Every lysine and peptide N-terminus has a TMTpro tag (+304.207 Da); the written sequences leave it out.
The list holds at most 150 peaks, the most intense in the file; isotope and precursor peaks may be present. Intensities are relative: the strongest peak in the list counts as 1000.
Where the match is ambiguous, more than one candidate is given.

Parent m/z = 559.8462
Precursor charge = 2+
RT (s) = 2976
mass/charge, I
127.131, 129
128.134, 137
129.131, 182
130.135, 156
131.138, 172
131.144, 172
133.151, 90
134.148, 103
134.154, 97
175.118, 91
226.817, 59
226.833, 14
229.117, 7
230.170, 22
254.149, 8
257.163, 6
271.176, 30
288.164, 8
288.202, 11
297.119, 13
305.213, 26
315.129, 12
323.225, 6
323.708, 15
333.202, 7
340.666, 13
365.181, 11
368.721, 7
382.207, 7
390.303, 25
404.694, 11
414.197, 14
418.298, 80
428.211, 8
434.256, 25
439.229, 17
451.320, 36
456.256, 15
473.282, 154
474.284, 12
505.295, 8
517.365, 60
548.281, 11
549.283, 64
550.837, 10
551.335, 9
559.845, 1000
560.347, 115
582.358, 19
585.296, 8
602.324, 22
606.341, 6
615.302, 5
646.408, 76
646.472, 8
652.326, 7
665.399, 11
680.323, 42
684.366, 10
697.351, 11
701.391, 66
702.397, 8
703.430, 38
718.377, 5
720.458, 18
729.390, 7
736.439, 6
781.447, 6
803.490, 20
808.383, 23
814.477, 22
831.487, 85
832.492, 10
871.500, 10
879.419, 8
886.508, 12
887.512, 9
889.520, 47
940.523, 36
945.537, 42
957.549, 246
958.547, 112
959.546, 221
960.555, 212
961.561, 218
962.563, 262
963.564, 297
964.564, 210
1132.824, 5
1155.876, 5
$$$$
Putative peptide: IVEGQIR (near certain)
PTMs: only the fixed ones
Calculated monoisotopic mass: 1117.6780 Da
Error: -0.1 ppm
Explained intensity: 57%
Bond coverage: 6 of 6
Organism: Bdellovibrio bacteriovorus
Precursor neutral mass: 1117.678 Da
Annotated peaks: prec^2 = 559.85; tag reporter = 129.13; tag reporter = 131.14; tag reporter = 131.14; tag reporter = 130.14; y4 = 473.28; tag reporter = 128.13; tag reporter = 127.13; prec^2 isotope = 560.35; tag reporter = 134.15; tag reporter = 134.15; y1 = 175.12; tag reporter = 133.15; b5 = 831.49; b1 = 418.30; b3 = 646.41; y6 = 701.39; b2 = 517.37; b4 = 703.43; y2-17 = 271.18; intact tag = 305.21; a1 = 390.30; y5 = 602.32; a5 = 803.49; y4-17 = 456.26; internal-VEGQ = 414.20; internal-EGQ-18 = 297.12; y4 isotope = 474.28; internal-EGQ = 315.13; y2 = 288.20; y6-17 = 684.37; b5 isotope = 832.49; prec-18^2 = 550.84; prec-18^2 isotope = 551.34; y5-17 = 585.30; internal-EGQI = 428.21; y6 isotope = 702.40

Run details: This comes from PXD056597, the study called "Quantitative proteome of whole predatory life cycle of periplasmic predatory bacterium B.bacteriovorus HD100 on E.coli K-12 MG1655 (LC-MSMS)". The sample under study is from Bdellovibrio bacteriovorus HD100. Experimental condition: strain: HD100 and K-12 MG1655; material: cell pellet; genotype: wild type; medium: Ca/HEPES buffer. The peptides come from proteins digested with trypsin. The measurements were made on Orbitrap Fusion Lumos.